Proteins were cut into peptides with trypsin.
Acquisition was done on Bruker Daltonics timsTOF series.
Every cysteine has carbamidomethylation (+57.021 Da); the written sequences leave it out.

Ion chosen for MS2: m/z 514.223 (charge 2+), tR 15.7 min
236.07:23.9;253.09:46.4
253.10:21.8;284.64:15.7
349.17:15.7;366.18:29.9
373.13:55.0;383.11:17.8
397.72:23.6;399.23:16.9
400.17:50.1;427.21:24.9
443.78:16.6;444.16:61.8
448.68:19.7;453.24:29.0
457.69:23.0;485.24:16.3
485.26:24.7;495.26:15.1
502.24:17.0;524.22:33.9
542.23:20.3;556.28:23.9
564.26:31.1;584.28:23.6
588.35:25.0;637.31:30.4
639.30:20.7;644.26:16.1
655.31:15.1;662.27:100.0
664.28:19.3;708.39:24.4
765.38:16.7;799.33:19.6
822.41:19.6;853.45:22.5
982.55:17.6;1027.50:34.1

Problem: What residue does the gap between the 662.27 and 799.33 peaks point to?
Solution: Observed 137.06, residue mass 137.06, matched to histidine (H).

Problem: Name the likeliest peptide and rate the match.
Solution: LDHFAAHGC (high, 99%)

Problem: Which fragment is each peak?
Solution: 662.27 [y6]; 444.16 [y4]; 373.13 [y3]; 400.17 [y7++]; 253.09 [int(DH)]; 637.31 [b6-H2O]; 366.18 [b3]; 236.07 [y2]; 556.28 [a5]; 584.28 [b5]; 457.69 [y8++]; 448.68 [y8-H2O++]; 799.33 [y7]; 655.31 [b6]

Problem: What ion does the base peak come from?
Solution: m/z: 662.27 | Ion: y6 | Description: the last 6 residues (FAAHGC), charge 1+